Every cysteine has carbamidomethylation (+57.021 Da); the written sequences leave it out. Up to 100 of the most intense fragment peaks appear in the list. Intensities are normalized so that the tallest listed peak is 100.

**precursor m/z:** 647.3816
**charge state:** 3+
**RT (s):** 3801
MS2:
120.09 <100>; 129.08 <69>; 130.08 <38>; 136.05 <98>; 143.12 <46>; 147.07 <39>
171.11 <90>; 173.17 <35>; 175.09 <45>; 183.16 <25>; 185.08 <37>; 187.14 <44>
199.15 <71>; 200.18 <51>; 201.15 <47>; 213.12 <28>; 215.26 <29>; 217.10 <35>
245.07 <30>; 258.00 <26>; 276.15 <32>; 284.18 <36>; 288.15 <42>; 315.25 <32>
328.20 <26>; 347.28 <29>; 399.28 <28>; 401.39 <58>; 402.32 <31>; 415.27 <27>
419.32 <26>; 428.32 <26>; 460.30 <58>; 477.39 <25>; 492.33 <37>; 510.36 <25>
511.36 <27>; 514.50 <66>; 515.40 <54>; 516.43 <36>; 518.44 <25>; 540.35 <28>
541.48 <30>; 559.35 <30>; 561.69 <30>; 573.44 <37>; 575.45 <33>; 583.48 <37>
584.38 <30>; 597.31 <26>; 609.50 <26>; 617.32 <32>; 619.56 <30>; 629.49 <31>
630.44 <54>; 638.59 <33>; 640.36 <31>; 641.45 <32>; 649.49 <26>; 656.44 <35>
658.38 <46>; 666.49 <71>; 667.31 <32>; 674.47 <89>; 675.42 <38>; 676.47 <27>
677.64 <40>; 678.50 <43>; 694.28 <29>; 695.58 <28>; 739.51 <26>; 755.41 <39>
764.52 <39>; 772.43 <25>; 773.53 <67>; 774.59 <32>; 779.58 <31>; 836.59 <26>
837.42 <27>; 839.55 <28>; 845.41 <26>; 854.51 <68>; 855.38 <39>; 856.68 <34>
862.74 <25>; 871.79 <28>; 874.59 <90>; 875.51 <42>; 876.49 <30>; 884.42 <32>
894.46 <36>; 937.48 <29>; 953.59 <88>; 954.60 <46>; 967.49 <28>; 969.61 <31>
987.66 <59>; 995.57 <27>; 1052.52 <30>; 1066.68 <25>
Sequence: VVDTKDPVVLTVTILAEK, 99%
Mods: none
Calculated mass: 1939.1241 Da
Precursor error: -0.6 ppm
Explained intensity: 33%
Protein's organism: Exaiptasia diaphana
Neutral mass: 1939.123 Da
Residues the ladder does not order: D3-T4, K5-D6
Ions assigned: y1 (147.07), a2 (171.11), b2 (199.15), y2 (276.15), y3 (347.28), b4 (415.27), y4 (460.30), b9++ (477.39), y5 (573.44), b6 (658.38), y6 (674.47), y6 iso1 (675.42), b7 (755.41), y7 (773.53), y7 iso1 (774.59), b8-H2O (836.59), b8-NH3 (837.42), b8 (854.51), b8 iso1 (855.38), y16-H2O++ (862.74), y16++ (871.79), y8 (874.59), y8 iso1 (875.51), b9 (953.59), b9 iso1 (954.60), y9 (987.66), b10 (1066.68)

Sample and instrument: The sample under study is from Exaiptasia diaphana. The sample: material: host tissue fraction (symbionts removed). Digest: trypsin. Fragmentation was carried out by HCD, with Orbitrap Fusion Lumos as the instrument. MS2 resolution: low (0.5 m/z tolerance).